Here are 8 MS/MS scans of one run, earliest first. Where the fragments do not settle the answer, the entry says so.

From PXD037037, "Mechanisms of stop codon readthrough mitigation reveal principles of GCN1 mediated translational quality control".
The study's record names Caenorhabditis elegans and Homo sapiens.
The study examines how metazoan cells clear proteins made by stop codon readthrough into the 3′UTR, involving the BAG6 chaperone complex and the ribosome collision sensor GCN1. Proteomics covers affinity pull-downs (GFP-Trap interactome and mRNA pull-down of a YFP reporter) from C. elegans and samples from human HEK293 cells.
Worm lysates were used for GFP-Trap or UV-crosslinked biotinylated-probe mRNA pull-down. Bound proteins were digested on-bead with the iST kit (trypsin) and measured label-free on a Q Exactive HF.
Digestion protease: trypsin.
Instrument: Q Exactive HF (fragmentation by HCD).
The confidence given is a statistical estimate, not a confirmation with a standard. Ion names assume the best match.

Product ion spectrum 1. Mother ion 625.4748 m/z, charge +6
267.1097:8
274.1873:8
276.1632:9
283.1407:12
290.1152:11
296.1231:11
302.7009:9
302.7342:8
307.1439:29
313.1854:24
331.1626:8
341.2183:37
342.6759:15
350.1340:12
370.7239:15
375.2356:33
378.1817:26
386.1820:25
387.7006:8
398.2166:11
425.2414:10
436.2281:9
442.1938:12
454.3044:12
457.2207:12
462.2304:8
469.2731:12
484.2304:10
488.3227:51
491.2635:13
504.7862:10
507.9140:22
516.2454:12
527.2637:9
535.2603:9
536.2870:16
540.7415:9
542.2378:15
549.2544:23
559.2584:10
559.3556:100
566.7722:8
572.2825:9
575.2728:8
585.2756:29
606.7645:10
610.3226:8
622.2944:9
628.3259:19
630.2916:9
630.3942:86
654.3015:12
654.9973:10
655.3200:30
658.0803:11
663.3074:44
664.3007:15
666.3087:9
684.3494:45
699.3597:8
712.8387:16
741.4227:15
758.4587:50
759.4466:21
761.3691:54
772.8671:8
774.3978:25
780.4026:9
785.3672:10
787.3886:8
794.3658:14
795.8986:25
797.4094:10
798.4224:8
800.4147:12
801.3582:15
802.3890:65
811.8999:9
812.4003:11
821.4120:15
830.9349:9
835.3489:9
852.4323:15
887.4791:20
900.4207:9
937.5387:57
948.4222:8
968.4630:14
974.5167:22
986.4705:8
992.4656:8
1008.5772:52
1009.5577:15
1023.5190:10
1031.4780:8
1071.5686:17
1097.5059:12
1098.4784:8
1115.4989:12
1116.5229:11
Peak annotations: 307.1439 -> y2 +C[Carbamidomethyl]K | 378.1817 -> y3 +A | 491.2635 -> y4 +I | 628.3259 -> y5 +H | 699.3597 -> y6 +A | 800.4147 -> y7 +T | 1097.5059 -> y9 +C[Carbamidomethyl]H | 549.2544 -> y9 2+ | 606.7645 -> y10 2+ +D | 663.3074 -> y11 2+ +L | 712.8387 -> y12 2+ +V | 761.3691 -> y13 2+ +P | 507.9140 -> y13 3+ | 811.8999 -> y14 2+ +T | 386.1820 -> b3 +TFH | 457.2207 -> b4 +A | 585.2756 -> b5 +Q | 684.3494 -> b6 +V | 342.6759 -> b6 2+ | 795.8986 -> b14 2+ | 852.4323 -> b15 2+ +I | 290.1152 -> y2-NH3 | 540.7415 -> y9-NH3 2+ | 654.3015 -> y11-H2O 2+ | 780.4026 -> b7-NH3 | 787.3886 -> b14-NH3 2+ | 622.2944 -> parent-H2O 6+ | 283.1407 -> internal PGQ | 341.2183 -> internal QVI | 425.2414 -> internal PVLD | 436.2281 -> internal HAQV | 454.3044 -> internal QVII | 484.2304 -> internal FHAQ | 812.4003 -> y14 2+ isotope
Best hit: TFHAQVIIM[Oxidation]NHPGQISNGYTPVLDC[Carbamidomethyl]HTAHIAC[Carbamidomethyl]K via the M+1 peak [0.45] or TFHAQVIIMNHP[Oxidation]GQISNGYTPVLDC[Carbamidomethyl]HTAHIAC[Carbamidomethyl]K via the M+1 peak [0.45]
Source protein: Elongation factor 1-alpha (eef-1A.1, P53013)

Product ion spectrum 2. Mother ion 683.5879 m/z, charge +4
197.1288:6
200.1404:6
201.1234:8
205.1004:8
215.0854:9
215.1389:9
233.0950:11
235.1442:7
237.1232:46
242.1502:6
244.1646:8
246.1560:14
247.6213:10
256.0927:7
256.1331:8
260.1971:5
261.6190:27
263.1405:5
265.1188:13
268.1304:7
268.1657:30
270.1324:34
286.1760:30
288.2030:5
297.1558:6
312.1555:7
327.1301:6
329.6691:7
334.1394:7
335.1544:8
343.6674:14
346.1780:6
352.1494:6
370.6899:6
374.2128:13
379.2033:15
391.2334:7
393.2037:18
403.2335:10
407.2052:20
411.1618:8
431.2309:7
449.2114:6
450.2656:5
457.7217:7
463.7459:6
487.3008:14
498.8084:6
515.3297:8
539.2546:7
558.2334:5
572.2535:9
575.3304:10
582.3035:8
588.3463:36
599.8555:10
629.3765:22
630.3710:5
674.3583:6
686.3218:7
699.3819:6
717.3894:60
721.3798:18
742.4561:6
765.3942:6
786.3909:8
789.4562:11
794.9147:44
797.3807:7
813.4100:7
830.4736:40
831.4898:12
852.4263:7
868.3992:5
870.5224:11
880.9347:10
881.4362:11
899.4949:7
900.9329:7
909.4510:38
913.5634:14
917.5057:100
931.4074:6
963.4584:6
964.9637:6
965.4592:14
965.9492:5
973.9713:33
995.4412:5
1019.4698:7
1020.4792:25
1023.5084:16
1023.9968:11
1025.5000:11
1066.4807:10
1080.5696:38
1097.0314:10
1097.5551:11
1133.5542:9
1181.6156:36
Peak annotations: 288.2030 -> y2 +LR | 515.3297 -> y4 +NL | 629.3765 -> y5 +N | 742.4561 -> y6 +I | 870.5224 -> y7 +Q | 721.3798 -> y12 2+ | 794.9147 -> y13 2+ +F | 852.4263 -> y14 2+ +D | 880.9347 -> y15 2+ +G | 909.4510 -> y16 2+ +G | 973.9713 -> y17 2+ +E | 1023.5084 -> y18 2+ +V | 1097.0314 -> y19 2+ +F | 539.2546 -> b4 | 270.1324 -> b4 2+ | 686.3218 -> b5 +F | 343.6674 -> b5 2+ | 393.2037 -> b6 2+ +V | 457.7217 -> b7 2+ +E | 572.2535 -> b10 2+ +GGD | 931.4074 -> b16 2+ | 995.4412 -> b17 2+ +Q | 1097.5551 -> y9-NH3 | 786.3909 -> y13-NH3 2+ | 900.9329 -> y16-NH3 2+ | 964.9637 -> y17-H2O 2+ | 965.4592 -> y17-NH3 2+ | 261.6190 -> b4-NH3 2+ | 335.1544 -> b5-NH3 2+ | 449.2114 -> b7-NH3 2+ | 881.4362 -> y15 2+ isotope
Best hit: K[Carboxymethyl]TNHFVEGGDFGNREDQINNLLR [0.70]

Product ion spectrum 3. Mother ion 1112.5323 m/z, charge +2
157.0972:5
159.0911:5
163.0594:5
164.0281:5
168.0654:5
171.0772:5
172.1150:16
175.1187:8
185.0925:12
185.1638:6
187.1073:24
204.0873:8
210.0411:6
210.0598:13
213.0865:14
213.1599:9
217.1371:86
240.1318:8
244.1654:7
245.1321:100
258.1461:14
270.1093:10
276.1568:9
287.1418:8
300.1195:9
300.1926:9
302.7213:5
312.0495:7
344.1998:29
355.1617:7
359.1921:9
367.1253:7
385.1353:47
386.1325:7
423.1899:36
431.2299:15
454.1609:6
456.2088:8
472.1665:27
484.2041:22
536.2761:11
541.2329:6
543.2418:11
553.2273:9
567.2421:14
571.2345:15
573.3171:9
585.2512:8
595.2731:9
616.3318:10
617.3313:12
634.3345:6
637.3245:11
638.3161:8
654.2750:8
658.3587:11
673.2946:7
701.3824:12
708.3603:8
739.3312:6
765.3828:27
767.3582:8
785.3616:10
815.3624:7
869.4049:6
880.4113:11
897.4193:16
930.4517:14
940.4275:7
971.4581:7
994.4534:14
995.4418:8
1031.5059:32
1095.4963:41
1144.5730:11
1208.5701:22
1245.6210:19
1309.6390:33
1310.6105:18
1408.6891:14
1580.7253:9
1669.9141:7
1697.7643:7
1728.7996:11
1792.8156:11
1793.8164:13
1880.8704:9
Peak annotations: 276.1568 -> y2 +EK | 423.1899 -> y3 +M[Oxidation] | 536.2761 -> y4 +I | 637.3245 -> y5 +T | 708.3603 -> y6 +A | 765.3828 -> y7 +G | 880.4113 -> y8 +D | 994.4534 -> y9 +N | 1095.4963 -> y10 +T | 1208.5701 -> y11 +I | 1309.6390 -> y12 +T | 1408.6891 -> y13 +V | 1580.7253 -> y15 +GD | 1792.8156 -> y17 +PD | 940.4275 -> y18 2+ +S | 245.1321 -> b2 +ML | 344.1998 -> b3 +V | 431.2299 -> b4 +S | 815.3624 -> b8 | 258.1461 -> y2-H2O | 359.1921 -> y3-CH4SO | 701.3824 -> y7-CH4SO | 930.4517 -> y9-CH4SO | 1031.5059 -> y10-CH4SO | 217.1371 -> a2 | 157.0972 -> internal SP-CO | 185.0925 -> internal SP | 185.1638 -> internal LV-CO | 187.1073 -> internal VS | 213.0865 -> internal PD | 213.1599 -> internal LV | 270.1093 -> internal PDG | 300.1195 -> internal SPD | 300.1926 -> internal LVS | 385.1353 -> internal PDGD | 484.2041 -> internal PDGDV | 585.2512 -> internal PDGDVT | 1793.8164 -> y17 isotope
Best hit: MLVSPDGDVTITNDGATIM[Oxidation]EK via the M+1 peak [0.99]
Source protein: T-complex protein 1 subunit epsilon (cct-5, P47209)

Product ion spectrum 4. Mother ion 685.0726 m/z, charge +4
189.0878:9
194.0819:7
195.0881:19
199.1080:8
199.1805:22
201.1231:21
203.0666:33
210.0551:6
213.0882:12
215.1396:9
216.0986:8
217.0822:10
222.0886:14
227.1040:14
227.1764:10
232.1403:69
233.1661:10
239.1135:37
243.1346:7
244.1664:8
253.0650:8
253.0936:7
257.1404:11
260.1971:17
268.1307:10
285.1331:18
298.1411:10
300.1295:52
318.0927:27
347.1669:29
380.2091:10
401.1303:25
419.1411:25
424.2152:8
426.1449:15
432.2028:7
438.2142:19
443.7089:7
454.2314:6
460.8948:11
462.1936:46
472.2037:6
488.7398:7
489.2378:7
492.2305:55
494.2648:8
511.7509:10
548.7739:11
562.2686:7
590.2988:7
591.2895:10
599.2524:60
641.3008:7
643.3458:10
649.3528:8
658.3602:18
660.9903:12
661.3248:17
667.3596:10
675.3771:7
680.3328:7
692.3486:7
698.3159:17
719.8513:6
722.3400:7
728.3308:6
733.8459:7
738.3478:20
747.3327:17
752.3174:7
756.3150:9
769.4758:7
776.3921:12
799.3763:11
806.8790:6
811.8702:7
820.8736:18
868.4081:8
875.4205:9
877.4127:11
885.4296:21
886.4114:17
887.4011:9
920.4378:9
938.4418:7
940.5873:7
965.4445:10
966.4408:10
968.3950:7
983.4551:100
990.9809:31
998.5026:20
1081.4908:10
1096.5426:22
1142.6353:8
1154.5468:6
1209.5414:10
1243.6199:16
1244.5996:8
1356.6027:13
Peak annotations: 232.1403 -> y2 +GR | 347.1669 -> y3 +D | 462.1936 -> y4 +D | 599.2524 -> y5 +H | 300.1295 -> y5 2+ | 698.3159 -> y6 +V | 799.3763 -> y7 +T | 886.4114 -> y8 +S | 443.7089 -> y8 2+ | 983.4551 -> y9 +P | 492.2305 -> y9 2+ | 1096.5426 -> y10 +L | 548.7739 -> y10 2+ | 1243.6199 -> y11 +F | 460.8948 -> y12 3+ +H | 590.2988 -> y15 3+ +IQF | 990.9809 -> y17 2+ +PD | 660.9903 -> y17 3+ | 203.0666 -> b2 +SD | 318.0927 -> b3 +D | 419.1411 -> b4 +T | 756.3150 -> b7 +VTH | 968.3950 -> b9 +PD | 1081.4908 -> b10 +I | 1209.5414 -> b11 +Q | 1356.6027 -> b12 +F | 747.3327 -> b13 2+ +H | 820.8736 -> b14 2+ +F | 877.4127 -> b15 2+ +L | 965.4445 -> y9-H2O | 966.4408 -> y9-NH3 | 401.1303 -> b4-H2O | 811.8702 -> b14-H2O 2+ | 868.4081 -> b15-H2O 2+ | 189.0878 -> internal ST | 201.1231 -> internal TV | 213.0882 -> internal PD | 217.0822 -> internal DT | 239.1135 -> internal TH | 253.0936 -> internal HD | 257.1404 -> internal FH-CO | 285.1331 -> internal FH | 432.2028 -> internal FHF | 454.2314 -> internal PDIQ | 661.3248 -> y17 3+ isotope
Best hit: SDDTVTHPDIQFHFLPSTVHDDGR via the M+1 peak [0.99]
Source protein: Glucose-methanol-choline oxidoreductase N-terminal domain-containing protein (chdh-1, Q18429)

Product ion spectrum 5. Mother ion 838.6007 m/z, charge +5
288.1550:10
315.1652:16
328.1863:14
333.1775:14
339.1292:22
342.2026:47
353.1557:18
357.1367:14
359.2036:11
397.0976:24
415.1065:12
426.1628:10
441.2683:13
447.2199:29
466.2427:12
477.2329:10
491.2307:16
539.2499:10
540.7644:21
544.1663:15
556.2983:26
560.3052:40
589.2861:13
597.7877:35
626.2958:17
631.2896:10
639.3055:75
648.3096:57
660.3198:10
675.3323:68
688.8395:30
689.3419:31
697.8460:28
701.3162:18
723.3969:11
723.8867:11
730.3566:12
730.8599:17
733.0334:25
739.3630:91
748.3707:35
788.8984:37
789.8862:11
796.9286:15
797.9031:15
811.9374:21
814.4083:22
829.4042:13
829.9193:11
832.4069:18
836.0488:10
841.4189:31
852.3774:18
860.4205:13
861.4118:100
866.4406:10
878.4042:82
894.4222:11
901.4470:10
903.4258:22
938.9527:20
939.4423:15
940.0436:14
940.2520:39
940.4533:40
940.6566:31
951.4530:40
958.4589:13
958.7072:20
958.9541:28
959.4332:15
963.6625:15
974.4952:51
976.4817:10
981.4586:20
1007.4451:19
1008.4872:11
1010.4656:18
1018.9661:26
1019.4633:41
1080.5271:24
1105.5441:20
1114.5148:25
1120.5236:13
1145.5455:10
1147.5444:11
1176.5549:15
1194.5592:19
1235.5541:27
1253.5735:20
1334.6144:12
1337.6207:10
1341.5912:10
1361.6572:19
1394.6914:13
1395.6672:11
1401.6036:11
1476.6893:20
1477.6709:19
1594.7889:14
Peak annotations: 333.1775 -> y3 +EGK | 447.2199 -> y4 +N | 560.3052 -> y5 +L | 675.3323 -> y6 +D | 861.4118 -> y7 +W | 974.4952 -> y8 +L | 1105.5441 -> y9 +M | 1176.5549 -> y10 +A | 1361.6572 -> y12 +GQ | 1476.6893 -> y13 +D | 903.4258 -> y17 2+ | 938.9527 -> y18 2+ +A | 626.2958 -> y18 3+ | 1018.9661 -> y19 2+ +C[Carbamidomethyl] | 1147.5444 -> y22 2+ +GSL | 1253.5735 -> y24 2+ +PD | 836.0488 -> y24 3+ | 353.1557 -> b3 +TNH | 466.2427 -> b4 +I | 660.3198 -> b6 +GH | 981.4586 -> b9 +TGY | 491.2307 -> b9 2+ | 1080.5271 -> b10 +V | 540.7644 -> b10 2+ | 1194.5592 -> b11 +N | 597.7877 -> b11 2+ | 648.3096 -> b12 2+ +T | 1394.6914 -> b13 +V | 697.8460 -> b13 2+ | 748.3707 -> b14 2+ +T | 1594.7889 -> b15 +V | 797.9031 -> b15 2+ | 841.4189 -> b16 2+ +S | 315.1652 -> y3-H2O | 894.4222 -> y17-H2O 2+ | 1337.6207 -> y26-H2O 2+ | 639.3055 -> b12-H2O 2+ | 688.8395 -> b13-H2O 2+ | 689.3419 -> b13-NH3 2+ | 739.3630 -> b14-H2O 2+ | 788.8984 -> b15-H2O 2+ | 832.4069 -> b16-H2O 2+ | 1010.4656 -> b20-H2O 2+ | 288.1550 -> internal TVS | 1019.4633 -> y19 2+ isotope
Best hit: TNHIGHTGYVNTVTVSPDGSLC[Carbamidomethyl]ASGGKDGQAMLWDLNEGK via the M+2 peak [0.99]
Source protein: Small ribosomal subunit protein RACK1 (rack-1, Q21215)

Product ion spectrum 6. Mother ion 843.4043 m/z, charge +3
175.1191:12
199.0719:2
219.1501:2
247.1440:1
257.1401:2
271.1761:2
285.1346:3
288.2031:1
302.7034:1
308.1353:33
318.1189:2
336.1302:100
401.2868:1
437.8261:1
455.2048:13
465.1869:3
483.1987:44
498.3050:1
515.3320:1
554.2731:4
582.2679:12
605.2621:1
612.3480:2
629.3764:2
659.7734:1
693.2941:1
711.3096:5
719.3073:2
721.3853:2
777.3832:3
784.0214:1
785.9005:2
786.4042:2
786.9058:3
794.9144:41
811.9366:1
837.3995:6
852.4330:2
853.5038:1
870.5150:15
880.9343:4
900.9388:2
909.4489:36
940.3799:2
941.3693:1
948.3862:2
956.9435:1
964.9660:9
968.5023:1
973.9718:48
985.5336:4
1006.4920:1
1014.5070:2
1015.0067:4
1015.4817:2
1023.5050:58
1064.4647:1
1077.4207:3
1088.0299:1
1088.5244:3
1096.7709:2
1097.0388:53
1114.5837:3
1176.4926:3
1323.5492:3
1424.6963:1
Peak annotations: 175.1191 -> y1 +R | 288.2031 -> y2 +L | 401.2868 -> y3 +L | 515.3320 -> y4 +N | 629.3764 -> y5 +N | 870.5150 -> y7 +QI | 985.5336 -> y8 +D | 1114.5837 -> y9 +E | 721.3853 -> y12 2+ +GNR | 794.9144 -> y13 2+ +F | 852.4330 -> y14 2+ +D | 880.9343 -> y15 2+ +G | 909.4489 -> y16 2+ +G | 973.9718 -> y17 2+ +E | 1023.5050 -> y18 2+ +V | 1097.0388 -> y19 2+ +F | 777.3832 -> y20 3+ +H | 199.0719 -> b2 +TN[Ammonia-loss] | 336.1302 -> b3 +H | 483.1987 -> b4 +F | 582.2679 -> b5 +V | 711.3096 -> b6 +E | 940.3799 -> b9 +GGD | 1064.4647 -> b19 2+ | 271.1761 -> y2-NH3 | 498.3050 -> y4-NH3 | 612.3480 -> y5-NH3 | 785.9005 -> y13-H2O 2+ | 786.4042 -> y13-NH3 2+ | 900.9388 -> y16-NH3 2+ | 964.9660 -> y17-H2O 2+ | 1014.5070 -> y18-H2O 2+ | 1088.0299 -> y19-H2O 2+ | 1088.5244 -> y19-NH3 2+ | 318.1189 -> b3-H2O | 465.1869 -> b4-H2O | 693.2941 -> b6-H2O | 308.1353 -> a3 | 455.2048 -> a4 | 554.2731 -> a5 | 837.3995 -> parent-H2O 3+ | 219.1501 -> internal FV-CO | 247.1440 -> internal FV | 257.1401 -> internal HF-CO | 285.1346 -> internal HF | 786.9058 -> y13-NH3 2+ isotope | 1015.0067 -> y18-H2O 2+ isotope
Best hit: TN[Ammonia-loss]HFVEGGDFGNREDQINNLLR [0.70]

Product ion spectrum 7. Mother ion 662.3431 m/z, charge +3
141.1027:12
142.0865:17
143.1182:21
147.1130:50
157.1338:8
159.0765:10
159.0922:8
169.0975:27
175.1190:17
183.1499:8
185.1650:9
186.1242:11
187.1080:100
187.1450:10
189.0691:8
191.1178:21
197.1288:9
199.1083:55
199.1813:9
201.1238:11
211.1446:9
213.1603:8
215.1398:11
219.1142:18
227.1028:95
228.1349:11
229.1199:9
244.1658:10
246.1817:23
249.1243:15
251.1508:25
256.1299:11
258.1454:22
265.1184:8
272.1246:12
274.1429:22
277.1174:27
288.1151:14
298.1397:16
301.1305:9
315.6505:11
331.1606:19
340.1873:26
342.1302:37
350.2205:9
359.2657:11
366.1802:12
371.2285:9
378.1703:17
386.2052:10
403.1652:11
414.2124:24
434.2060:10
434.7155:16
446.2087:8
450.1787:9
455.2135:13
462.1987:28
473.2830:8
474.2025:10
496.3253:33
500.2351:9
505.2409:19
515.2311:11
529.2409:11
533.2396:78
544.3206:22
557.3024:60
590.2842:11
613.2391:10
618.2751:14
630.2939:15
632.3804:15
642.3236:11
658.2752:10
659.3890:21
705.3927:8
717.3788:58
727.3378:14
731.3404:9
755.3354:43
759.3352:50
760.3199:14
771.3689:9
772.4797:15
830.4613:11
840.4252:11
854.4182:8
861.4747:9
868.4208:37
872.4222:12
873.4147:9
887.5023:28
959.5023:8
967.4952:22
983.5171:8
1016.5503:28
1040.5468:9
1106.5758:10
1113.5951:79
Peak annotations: 147.1130 -> y1 +K | 246.1817 -> y2 +V | 359.2657 -> y3 +L | 496.3253 -> y4 +H | 659.3890 -> y5 +Y | 772.4797 -> y6 +L | 887.5023 -> y7 +D | 1016.5503 -> y8 +E | 1113.5951 -> y9 +P | 557.3024 -> y9 2+ | 274.1429 -> b2 +SK[Carboxymethyl] | 331.1606 -> b3 +G | 462.1987 -> b4 +M | 533.2396 -> b5 +A | 630.2939 -> b6 +P | 315.6505 -> b6 2+ | 759.3352 -> b7 +E | 872.4222 -> b8 +L | 256.1299 -> b2-H2O | 515.2311 -> b5-H2O | 434.2060 -> a4 | 731.3404 -> a7 | 298.1397 -> internal APE | 340.1873 -> internal PEL | 342.1302 -> internal PED | 350.2205 -> internal HLV | 414.2124 -> internal LYH | 446.2087 -> internal K[Carboxymethyl]GMA | 455.2135 -> internal LPED | 529.2409 -> internal DLYH | 618.2751 -> internal PEDLY | 755.3354 -> internal PEDLYH
Best hit: SK[Carboxymethyl]GMAPELPEDLYHLVK [0.75]

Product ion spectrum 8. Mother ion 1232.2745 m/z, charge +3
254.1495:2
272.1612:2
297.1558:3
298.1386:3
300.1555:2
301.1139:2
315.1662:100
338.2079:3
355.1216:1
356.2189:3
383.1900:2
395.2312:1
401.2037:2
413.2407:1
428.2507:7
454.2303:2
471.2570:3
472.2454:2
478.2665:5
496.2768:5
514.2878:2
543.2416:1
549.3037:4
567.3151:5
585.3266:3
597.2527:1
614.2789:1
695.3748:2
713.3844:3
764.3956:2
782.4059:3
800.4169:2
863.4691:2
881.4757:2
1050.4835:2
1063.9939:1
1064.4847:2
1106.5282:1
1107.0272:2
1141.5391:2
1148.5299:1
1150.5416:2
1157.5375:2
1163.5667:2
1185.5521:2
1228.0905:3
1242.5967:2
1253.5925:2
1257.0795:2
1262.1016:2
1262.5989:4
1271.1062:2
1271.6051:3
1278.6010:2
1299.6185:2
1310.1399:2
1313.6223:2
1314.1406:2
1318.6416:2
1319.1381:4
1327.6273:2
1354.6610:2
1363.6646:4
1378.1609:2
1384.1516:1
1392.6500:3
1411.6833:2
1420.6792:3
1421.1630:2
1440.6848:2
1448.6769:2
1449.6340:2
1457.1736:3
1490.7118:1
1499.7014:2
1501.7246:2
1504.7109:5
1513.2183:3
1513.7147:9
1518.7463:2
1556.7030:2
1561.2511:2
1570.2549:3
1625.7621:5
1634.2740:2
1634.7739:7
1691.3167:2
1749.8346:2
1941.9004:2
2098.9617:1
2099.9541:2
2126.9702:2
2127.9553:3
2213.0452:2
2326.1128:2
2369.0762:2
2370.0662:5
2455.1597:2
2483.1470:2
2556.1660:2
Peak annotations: 315.1662 -> y3 +PAQ | 428.2507 -> y4 +I | 356.2189 -> b3 +EIL | 413.2407 -> b4 +G | 514.2878 -> b5 +T | 585.3266 -> b6 +A | 713.3844 -> b7 +Q | 782.4059 -> b8 +S[Dehydrated] | 881.4757 -> b9 +V | 1749.8346 -> b17 | 2098.9617 -> b20 +PHD | 1106.5282 -> b21 2+ +I | 1271.1062 -> b24 2+ +IES | 1513.2183 -> b29 2+ | 1634.2740 -> b31 2+ +IE | 297.1558 -> y3-H2O | 298.1386 -> y3-NH3 | 338.2079 -> b3-H2O | 395.2312 -> b4-H2O | 496.2768 -> b5-H2O | 567.3151 -> b6-H2O | 695.3748 -> b7-H2O | 764.3956 -> b8-H2O | 863.4691 -> b9-H2O | 1262.1016 -> b24-H2O 2+ | 1262.5989 -> b24-NH3 2+ | 1318.6416 -> b25-H2O 2+ | 1319.1381 -> b25-NH3 2+ | 1354.6610 -> b26-NH3 2+ | 1411.6833 -> b27-NH3 2+ | 1504.7109 -> b29-NH3 2+ | 1561.2511 -> b30-NH3 2+ | 1625.7621 -> b31-NH3 2+ | 254.1495 -> internal LGT-H2O | 272.1612 -> internal LGT | 300.1555 -> internal GEI | 301.1139 -> internal DGQ | 401.2037 -> internal ESIA | 1107.0272 -> b21 2+ isotope | 1271.6051 -> b24 2+ isotope | 1513.7147 -> b29 2+ isotope | 2099.9541 -> b20 isotope
Best hit: EILGTAQS[Dehydrated]VGC[Carbamidomethyl]TIDGQHPHDIIESIANGEIEIPAQ [0.25] or EILGTAQSVGC[Carbamidomethyl]TID[Dehydrated]GQHPHDIIESIANGEIEIPAQ [0.05]